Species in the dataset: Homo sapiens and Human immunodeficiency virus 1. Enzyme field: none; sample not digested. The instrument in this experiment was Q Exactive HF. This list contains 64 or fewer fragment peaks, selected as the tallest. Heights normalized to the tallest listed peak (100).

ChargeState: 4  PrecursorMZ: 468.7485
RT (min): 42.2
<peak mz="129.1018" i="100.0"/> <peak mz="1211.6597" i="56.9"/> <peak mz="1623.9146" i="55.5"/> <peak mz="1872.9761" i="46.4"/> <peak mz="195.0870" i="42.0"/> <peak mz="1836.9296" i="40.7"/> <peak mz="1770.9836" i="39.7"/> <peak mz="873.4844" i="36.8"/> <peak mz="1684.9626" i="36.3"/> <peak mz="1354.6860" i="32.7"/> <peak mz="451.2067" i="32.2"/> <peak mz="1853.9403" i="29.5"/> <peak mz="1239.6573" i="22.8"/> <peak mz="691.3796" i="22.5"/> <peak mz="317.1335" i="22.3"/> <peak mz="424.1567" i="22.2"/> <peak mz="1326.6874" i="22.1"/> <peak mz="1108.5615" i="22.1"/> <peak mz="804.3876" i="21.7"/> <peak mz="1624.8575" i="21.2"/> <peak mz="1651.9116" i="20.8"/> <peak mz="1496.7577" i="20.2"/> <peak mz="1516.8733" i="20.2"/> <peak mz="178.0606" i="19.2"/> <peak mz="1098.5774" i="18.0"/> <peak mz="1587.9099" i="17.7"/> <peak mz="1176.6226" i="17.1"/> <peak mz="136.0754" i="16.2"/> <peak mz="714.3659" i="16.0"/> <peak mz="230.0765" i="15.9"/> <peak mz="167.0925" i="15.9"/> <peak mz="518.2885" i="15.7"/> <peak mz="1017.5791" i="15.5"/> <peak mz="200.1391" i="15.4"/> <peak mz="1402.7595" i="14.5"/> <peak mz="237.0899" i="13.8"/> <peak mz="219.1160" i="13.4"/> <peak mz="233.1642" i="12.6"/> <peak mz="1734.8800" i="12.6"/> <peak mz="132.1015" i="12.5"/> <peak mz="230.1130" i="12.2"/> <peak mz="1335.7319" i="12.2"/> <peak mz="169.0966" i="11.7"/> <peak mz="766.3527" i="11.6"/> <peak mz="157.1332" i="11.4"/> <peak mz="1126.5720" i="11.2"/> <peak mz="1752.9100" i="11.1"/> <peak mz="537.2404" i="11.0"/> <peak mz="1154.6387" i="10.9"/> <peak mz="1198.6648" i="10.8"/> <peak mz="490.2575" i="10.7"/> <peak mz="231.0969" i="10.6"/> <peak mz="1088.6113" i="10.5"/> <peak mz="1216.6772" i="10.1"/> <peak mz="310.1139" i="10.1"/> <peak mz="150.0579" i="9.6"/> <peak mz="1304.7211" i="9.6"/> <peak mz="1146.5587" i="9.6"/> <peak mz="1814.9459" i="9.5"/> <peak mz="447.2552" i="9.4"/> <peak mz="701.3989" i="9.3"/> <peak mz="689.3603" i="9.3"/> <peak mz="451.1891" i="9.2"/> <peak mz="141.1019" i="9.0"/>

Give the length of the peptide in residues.
Residues: 17.

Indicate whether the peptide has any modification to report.
None to report.

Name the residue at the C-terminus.
Residue: threonine (T).

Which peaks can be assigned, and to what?
mz,ion
167.0925,a2
195.0870,b2
230.1130,y2-18
231.0969,y2-17
310.1139,b3
424.1567,b4
447.2552,y4
490.2575,b9^2+
518.2885,y5
537.2404,b5
1098.5774,a10
1108.5615,b10-18
1126.5720,b10
1211.6597,a11
1239.6573,b11
1326.6874,a12
1335.7319,y12
1354.6860,b12
1496.7577,b14
1624.8575,b15
1752.9100,b16
1814.9459,y16

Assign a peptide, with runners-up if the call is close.
1. GHDNISARKFLDAAKQT (99%)

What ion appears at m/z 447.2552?
It is y4 at m/z 447.2552: the last 4 residues (AKQT), charge 1+.

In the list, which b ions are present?
b2, b3, b4, b5, b9, b10, b11, b12, b14, b15 and b16.

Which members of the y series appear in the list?
y4, y5, y12 and y16.

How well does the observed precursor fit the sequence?
The expected m/z is 468.7485, making the error 0.0 ppm.